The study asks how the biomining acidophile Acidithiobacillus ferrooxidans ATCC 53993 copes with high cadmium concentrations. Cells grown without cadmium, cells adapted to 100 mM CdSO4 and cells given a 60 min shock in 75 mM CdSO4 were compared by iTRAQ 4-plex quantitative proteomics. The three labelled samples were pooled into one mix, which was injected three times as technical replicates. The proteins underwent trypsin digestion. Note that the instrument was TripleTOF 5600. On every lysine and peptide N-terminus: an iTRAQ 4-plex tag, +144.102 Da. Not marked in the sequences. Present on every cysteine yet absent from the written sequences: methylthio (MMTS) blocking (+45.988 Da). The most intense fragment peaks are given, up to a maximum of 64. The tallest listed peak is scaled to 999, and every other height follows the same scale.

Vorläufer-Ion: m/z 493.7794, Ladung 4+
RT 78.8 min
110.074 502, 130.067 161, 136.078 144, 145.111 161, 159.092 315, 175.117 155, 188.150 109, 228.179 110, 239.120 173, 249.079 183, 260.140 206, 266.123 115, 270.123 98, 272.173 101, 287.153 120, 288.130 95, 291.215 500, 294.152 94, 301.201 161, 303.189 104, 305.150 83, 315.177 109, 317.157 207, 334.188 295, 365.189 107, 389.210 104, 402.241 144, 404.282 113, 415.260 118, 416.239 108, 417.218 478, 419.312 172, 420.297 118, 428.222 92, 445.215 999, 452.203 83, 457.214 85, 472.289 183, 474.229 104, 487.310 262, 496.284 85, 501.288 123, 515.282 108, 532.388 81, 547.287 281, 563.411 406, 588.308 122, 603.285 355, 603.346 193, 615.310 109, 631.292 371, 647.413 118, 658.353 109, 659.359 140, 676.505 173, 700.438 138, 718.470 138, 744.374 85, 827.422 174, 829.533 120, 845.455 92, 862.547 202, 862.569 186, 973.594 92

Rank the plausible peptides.
DGQWITHQWIKK
Confidence in the match: confident, 99%
Other possibilities: none in contention

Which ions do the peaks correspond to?
imm H 110.074
imm W 159.092
b(1) 260.140
int. HQ 266.123
y(1) 291.215
b(2) 317.157
a(3) 417.218
b(3) 445.215
int. HQW 452.203
y(5)-NH3++ 487.310
y(2) 563.411
b(4) 631.292
y(3) 676.505
b(5) 744.374
b(6)-H2O 827.422
y(4) 862.569
y(5)-NH3 973.594

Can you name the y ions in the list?
y1, y2, y3 and y4.

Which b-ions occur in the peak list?
b1, b2, b3, b4 and b5.

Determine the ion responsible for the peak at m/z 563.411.
The identity of the m/z 563.411 peak is y(2): the last 2 residues (KK), charge 1+.